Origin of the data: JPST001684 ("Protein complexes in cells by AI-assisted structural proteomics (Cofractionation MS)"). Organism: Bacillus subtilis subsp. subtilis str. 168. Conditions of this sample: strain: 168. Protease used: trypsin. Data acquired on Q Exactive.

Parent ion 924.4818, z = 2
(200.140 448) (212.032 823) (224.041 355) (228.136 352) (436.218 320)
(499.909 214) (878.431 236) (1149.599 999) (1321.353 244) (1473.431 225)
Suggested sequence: QVGSVEVPQEAFM[+15.9949]AVLK
Confidence: 0.60
Precursor neutral mass: 1846.949 Da
Fragment annotation: 1149.599 [y10], 228.136 [b2 +QV], 200.140 [a2]